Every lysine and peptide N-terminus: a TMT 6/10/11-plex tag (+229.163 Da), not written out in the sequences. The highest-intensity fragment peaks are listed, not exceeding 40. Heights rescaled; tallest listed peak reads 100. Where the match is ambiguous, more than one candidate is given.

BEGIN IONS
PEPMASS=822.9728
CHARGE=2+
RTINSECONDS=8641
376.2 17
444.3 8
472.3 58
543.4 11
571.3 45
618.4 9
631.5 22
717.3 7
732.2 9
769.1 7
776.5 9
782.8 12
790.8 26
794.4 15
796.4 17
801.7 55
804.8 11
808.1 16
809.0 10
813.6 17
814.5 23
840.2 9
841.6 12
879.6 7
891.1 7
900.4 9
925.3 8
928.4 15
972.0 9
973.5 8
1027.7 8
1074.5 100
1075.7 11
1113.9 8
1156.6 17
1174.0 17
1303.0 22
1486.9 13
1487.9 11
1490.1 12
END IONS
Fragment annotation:
m/z 376.2: y_1+ +K
m/z 618.4: y_3+ +NQ
m/z 717.3: y_4+ +V
m/z 1074.5: y_7+ +PME
m/z 472.3: b_2+ +LE
m/z 571.3: b_3+ +V
m/z 928.4: b_6+ +PME
m/z 1156.6: y_8-NH3+
m/z 444.3: a_2+
m/z 543.4: a_3+
m/z 900.4: a_6+
m/z 1075.7: y_7+ isotope
Likeliest peptide: LEVPMEVNQK
Conf.: confident, 99%
Mods: only the fixed ones
Theoretical neutral mass: 1643.9322 Da
Error: -0.7 ppm
Intensity explained: 43%
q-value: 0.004
From protein: Basal cell adhesion molecule (Bcam, Q9R069)
Organism: Mus musculus
Measured neutral mass: 1643.931 Da

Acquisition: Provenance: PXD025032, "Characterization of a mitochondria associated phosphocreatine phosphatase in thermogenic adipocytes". The analysed material came from Mus musculus. Proteolysis: trypsin. Fragmentation was carried out by CID, with Orbitrap Fusion Lumos as the instrument. Fragments were measured at unit resolution, so match them within 0.5 m/z.